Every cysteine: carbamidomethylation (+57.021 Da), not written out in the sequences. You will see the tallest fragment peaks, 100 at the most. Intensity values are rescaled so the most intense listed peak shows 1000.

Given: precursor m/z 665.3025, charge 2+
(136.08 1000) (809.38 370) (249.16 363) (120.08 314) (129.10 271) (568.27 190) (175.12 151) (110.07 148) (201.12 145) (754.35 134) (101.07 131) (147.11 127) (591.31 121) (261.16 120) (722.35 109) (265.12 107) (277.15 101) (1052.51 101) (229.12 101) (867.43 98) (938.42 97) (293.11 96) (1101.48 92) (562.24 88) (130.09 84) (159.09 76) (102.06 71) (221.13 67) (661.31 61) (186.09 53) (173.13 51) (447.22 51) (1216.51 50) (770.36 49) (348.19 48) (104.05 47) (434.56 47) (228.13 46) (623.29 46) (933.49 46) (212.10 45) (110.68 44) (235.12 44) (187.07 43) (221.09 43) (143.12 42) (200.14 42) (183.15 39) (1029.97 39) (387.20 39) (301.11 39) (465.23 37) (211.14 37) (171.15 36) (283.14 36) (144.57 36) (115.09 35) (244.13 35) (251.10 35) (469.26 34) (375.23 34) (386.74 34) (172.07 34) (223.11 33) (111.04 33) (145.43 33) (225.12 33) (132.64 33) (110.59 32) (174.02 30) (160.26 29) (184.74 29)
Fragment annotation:
175.12 → y1
375.23 → y3
591.31 → y5
722.35 → y6
809.38 → y7
938.42 → y8
1101.48 → y9
1216.51 → y10
229.12 → b2
201.12 → a2
102.06 → immonium E
104.05 → immonium M
136.08 → immonium Y
Top hit: LDYESMSESLR, probability 99%
Mods: none
Chemical formula: C55H88N14O22S
Monoisotopic mass: 1328.5918 Da
Matched intensity: 36%
Bond coverage: 8 of 10
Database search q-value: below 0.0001
Source protein: Squalene synthase (fdft1, A0A8C4F7X0)
Taxon: Dicentrarchus labrax
Residues whose order the peaks leave open: S7-E8, S9-L10

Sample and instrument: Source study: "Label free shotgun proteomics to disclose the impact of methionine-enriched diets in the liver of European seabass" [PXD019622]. The sample was obtained from Dicentrarchus labrax. Digestion was done with trypsin. Data acquired on Q Exactive.